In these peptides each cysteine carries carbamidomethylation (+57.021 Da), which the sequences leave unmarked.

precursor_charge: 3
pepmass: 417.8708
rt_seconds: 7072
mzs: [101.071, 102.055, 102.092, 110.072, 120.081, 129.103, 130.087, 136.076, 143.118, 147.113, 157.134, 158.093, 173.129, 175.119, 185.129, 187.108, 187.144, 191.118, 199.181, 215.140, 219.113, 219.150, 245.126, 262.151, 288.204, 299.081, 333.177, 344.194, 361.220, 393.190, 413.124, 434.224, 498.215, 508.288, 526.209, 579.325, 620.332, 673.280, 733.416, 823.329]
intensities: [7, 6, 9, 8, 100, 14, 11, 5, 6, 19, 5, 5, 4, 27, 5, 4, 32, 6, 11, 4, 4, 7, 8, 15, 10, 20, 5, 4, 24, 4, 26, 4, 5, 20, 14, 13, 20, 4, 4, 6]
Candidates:
- CHN[Deamidated]LFAFVSR: 0.70
Peak identities: 175.12 -> y1, 262.15 -> y2, 361.22 -> y3, 508.29 -> y4, 579.33 -> y5, 413.12 -> b3, 526.21 -> b4, 673.28 -> b5, 158.09 -> y1-17, 245.13 -> y2-17, 344.19 -> y3-17, 498.22 -> a4, 187.11 -> int VS, 191.12 -> int FA-28, 219.11 -> int FA, 110.07 -> imm(H), 120.08 -> imm(F)

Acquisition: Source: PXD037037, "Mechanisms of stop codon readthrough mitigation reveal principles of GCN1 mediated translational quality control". The study covers Caenorhabditis elegans and Homo sapiens. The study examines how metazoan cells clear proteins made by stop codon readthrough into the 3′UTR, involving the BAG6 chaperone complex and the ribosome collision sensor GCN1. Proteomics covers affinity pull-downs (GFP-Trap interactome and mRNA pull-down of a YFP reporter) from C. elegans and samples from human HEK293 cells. The enzyme used for digestion was trypsin. Fragment spectra were generated by HCD and measured on Q Exactive HF.